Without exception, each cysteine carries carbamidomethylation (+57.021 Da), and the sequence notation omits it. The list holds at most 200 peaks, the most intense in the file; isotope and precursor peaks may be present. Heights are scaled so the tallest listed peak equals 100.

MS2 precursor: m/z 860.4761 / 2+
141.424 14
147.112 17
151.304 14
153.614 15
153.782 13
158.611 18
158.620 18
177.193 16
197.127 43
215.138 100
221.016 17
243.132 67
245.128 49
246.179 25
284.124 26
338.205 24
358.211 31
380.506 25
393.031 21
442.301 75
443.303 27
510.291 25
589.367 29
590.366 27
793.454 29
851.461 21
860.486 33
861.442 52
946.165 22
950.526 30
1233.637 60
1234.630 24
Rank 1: EIIAETLVFDFPVVK
Estimated confidence: 99%
Formula: C83H130N16O23 | Calculated mass: 1718.9495 Da | Mass error: -6.9 ppm | Share of listed intensity explained: 50% | Observed mass: 1718.938 Da | Order not fixed by the main ion series: E1-I2, I3-L7, F9-D10, P12-V13
Peak assignments: 147.112 -> y1 | 246.179 -> y2 | 442.301 -> y4 | 589.367 -> y5 | 851.461 -> y7 | 950.526 -> y8 | 243.132 -> b2 | 338.205 -> b3-H2O | 215.138 -> a2 | 197.127 -> PV internal | 245.128 -> FP internal | 443.303 -> y4 iso1

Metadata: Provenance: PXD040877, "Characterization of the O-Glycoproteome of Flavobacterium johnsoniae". Sampled organism(s): Flavobacterium johnsoniae UW101. Sample details: strain: UW101; material: soluble fraction; extract: SDS-PAGE gel bands, trypsin digest. Enzyme used for proteolysis: trypsin. Spectra from Orbitrap Fusion Lumos.